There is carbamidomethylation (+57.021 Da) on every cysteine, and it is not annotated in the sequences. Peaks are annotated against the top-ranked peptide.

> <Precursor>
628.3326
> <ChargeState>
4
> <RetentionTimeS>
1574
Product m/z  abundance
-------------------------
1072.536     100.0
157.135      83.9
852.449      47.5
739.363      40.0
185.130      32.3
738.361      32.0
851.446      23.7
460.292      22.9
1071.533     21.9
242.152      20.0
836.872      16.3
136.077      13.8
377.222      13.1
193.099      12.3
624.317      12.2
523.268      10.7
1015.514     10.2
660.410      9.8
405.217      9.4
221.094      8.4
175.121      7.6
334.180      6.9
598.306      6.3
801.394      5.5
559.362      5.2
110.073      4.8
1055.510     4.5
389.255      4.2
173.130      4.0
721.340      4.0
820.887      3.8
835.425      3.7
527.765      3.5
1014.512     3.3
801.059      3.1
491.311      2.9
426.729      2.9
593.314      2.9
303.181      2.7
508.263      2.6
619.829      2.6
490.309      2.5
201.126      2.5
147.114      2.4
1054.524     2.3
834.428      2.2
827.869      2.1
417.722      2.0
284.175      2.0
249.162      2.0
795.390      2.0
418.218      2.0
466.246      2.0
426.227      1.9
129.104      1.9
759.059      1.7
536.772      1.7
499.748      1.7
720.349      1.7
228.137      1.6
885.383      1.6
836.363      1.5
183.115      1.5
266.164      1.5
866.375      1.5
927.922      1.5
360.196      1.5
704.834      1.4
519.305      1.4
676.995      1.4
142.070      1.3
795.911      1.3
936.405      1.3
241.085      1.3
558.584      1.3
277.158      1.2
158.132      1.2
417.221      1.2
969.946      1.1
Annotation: Imm-Y at 136.077, y1 at 175.121, internal AIG at 242.152, y2 at 303.181, internal IGY at 334.180, internal AIGY at 405.217, y7-H2O++ at 417.221, y7++ at 426.227, y3 at 466.246, y4 at 523.268, y5 at 624.317, y6-H2O at 720.349, y6-NH3 at 721.340, y6 at 738.361, y7 at 851.446, y8 at 1014.512, y9 at 1071.533
Proposed sequence: TQ[Deamidated]QLTPEIKSKAIGYLNTGYQR
ID confidence: weak
Runners-up: TQQLTPEIKSKAIGYLNTGYQR isolated at M+1 - very weak; TQQ[Deamidated]LTPEIKSKAIGYLNTGYQR - very weak
Species: Homo sapiens
Measured neutral mass: 2509.301 Da

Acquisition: The analysed material came from Homo sapiens. Sample conditions: material: blood plasma; clinical group: obesity; extract: undepleted plasma digest. Fragmentation | HCD.